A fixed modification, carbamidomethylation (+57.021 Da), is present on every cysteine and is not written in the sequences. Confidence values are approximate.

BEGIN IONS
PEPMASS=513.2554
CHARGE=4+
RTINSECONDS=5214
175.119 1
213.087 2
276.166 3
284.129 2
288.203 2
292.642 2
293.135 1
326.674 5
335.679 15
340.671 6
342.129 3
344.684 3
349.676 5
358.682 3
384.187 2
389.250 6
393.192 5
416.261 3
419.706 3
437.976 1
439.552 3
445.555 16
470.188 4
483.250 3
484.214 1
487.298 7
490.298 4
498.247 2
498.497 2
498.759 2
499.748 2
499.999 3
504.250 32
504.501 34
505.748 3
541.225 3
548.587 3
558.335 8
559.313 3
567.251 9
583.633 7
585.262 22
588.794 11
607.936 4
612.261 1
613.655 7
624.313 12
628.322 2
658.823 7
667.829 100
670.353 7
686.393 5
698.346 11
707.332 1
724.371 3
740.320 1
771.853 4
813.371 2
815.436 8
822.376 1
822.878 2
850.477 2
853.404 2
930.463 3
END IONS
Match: ESRETISALHFCETLTR - 0.99
Mass error: -1.2 ppm
Share of listed intensity explained: 51%
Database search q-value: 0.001
Source protein: Syntaxin-binding protein 5 (Stxbp5, Q8K400)
Protein's organism: Mus musculus
Order not shown by the fragments: E1-T5, L9-E13
What each peak is:
y11 2+ 667.829
b5-H2O 585.262
y11 3+ 445.555
y10 2+ 624.313
y9 2+ 588.794
b6-H2O 698.346
y11-H2O 2+ 658.823
y3 389.250
b7-H2O 2+ 393.192
b6-H2O 2+ 349.676
y4 490.298
b13-H2O 2+ 771.853
y12 2+ 724.371
b6 2+ 358.682
y12 3+ 483.250
y2 276.166
b14-H2O 2+ isotope 822.878
b12-H2O 2+ 707.332
b5-H2O 2+ 293.135
b14-H2O 2+ 822.376
y1 175.119
b4-H2O 484.214

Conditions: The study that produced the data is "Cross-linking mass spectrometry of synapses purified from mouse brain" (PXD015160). Organism(s): Mus musculus. Sample details: material: hippocampal synaptosomes; treatment: DSSO cross-linking. The proteins underwent trypsin digestion. The spectra come from LTQ Orbitrap, and fragmentation was by CID.